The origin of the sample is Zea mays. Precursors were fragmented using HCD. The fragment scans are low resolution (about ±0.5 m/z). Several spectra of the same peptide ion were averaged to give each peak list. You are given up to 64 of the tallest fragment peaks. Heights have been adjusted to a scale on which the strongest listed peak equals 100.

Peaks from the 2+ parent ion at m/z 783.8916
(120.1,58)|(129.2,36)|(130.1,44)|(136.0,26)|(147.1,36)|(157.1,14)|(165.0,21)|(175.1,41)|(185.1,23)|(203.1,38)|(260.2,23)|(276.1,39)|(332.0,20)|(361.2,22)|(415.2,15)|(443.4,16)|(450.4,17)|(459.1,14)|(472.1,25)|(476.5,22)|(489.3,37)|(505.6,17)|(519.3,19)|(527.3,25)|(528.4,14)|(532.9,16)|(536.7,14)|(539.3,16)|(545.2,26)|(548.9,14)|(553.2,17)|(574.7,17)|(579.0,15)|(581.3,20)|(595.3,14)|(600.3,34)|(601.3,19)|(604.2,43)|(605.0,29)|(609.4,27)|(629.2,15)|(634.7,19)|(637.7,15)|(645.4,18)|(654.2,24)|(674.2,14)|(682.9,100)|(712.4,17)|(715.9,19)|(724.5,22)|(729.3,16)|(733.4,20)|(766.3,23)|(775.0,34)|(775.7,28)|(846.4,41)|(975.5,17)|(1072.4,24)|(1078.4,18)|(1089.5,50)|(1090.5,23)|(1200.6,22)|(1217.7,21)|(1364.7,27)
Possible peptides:
  TTFQNENKDQTIK	99%
Modified residues: none; Elemental formula: C66H107N19O25
Peak assignments: 120.1 Imm-F | 129.2 y1-H2O | 130.1 y1-NH3 | 147.1 y1 | 175.1 a2 | 185.1 b2-H2O | 203.1 b2 | 260.2 y2 | 361.2 y3 | 489.3 y4 | 545.2 y9^2+ | 600.3 y10-H2O^2+ | 604.2 y5 | 609.4 y10^2+ | 654.2 b11^2+ | 682.9 y11^2+ | 733.4 y12^2+ | 775.0 precursor-H2O^2+ | 846.4 y7 | 975.5 y8 | 1078.4 b9 | 1089.5 y9 | 1090.5 y9 13C | 1217.7 y10 | 1364.7 y11